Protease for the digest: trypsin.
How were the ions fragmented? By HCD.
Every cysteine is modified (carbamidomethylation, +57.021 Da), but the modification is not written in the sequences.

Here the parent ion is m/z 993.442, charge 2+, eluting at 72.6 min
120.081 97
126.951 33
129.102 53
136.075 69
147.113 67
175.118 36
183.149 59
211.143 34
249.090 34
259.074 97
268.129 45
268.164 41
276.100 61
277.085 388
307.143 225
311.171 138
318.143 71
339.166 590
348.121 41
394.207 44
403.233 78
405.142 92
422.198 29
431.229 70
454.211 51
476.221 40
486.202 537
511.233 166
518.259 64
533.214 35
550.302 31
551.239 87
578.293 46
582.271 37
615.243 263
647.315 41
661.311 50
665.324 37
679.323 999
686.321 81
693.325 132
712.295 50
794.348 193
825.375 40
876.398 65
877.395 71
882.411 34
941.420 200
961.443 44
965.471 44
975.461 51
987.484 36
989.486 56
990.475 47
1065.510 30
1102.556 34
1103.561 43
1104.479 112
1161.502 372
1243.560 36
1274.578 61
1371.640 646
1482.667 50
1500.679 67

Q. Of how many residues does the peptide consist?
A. The peptide has 18 residues.

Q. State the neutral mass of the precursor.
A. From (m/z − 1.00728) × 2 we get 1984.869 Da.

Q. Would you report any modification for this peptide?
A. Yes, it bears cyclisation to pyroglutamate on the N-terminus and oxidation on M5.

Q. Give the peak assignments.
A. [(147.113, "y1"), (307.143, "y2"), (454.211, "y3"), (511.233, "y4"), (582.271, "y5"), (679.323, "y6"), (794.348, "y7"), (941.420, "y8"), (1104.479, "y9"), (1161.502, "y10"), (1274.578, "y11"), (1371.640, "y12"), (686.321, "y12++"), (1500.679, "y13"), (268.129, "b3"), (339.166, "b4"), (486.202, "b5"), (615.243, "b6"), (712.295, "b7"), (825.375, "b8"), (129.102, "y1-H2O"), (1482.667, "y13-H2O"), (1243.560, "b12-CH4SO"), (311.171, "a4"), (961.443, "p-CH4SO++"), (183.149, "internal PL-CO"), (211.143, "internal PL"), (249.090, "internal M(+15.99)E-CO"), (259.074, "internal M(+15.99)E-H2O"), (268.164, "internal PLG"), (276.100, "internal GAM(+15.99)"), (277.085, "internal M(+15.99)E"), (348.121, "internal AM(+15.99)E"), (405.142, "internal GAM(+15.99)E"), (431.229, "internal PLGY"), (533.214, "internal PAGFC"), (578.293, "internal PLGYF"), (693.325, "internal PLGYFD"), (120.081, "Imm-F"), (136.075, "Imm-Y")]

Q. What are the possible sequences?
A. (-17.03)-QVGAM(+15.99)EPLGYFDPAGFCK, near certain, 99%

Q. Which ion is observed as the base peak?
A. m/z: 679.323 | Ion: y6 | Description: the last 6 residues (PAGFCK), charge 1+